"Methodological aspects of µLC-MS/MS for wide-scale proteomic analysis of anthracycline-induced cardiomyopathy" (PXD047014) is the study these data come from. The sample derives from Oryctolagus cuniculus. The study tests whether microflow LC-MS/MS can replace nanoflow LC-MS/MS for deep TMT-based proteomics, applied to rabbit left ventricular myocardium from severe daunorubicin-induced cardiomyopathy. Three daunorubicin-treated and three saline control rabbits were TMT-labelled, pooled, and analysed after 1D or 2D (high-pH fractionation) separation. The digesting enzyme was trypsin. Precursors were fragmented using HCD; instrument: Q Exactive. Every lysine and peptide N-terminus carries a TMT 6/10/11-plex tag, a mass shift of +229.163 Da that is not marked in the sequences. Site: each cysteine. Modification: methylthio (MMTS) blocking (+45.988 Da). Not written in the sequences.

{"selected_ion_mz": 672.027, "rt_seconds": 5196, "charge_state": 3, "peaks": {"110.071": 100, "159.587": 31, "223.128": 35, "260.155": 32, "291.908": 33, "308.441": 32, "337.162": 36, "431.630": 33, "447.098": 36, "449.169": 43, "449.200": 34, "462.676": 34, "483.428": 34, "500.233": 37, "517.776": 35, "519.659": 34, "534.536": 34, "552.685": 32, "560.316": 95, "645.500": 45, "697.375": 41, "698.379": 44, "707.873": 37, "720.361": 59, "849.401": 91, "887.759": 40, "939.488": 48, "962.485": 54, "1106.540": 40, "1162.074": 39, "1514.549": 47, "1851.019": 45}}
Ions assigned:
560.316: y6
697.375: y7 +H
939.488: y9 +LE
720.361: b4
849.401: b5 +E
962.485: b6 +L
337.162: int. HGAA
110.071: immonium H
Leading candidate: LEVCELLLEHGAAVSR (90%)
Modified residues: only the fixed ones | Chemical formula: C84[13C]4H149N22[15N]O26S2 | Matched intensity: 37% | Cleavages seen: 6 of 15 | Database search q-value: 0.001 | Observed mass: 2013.059 Da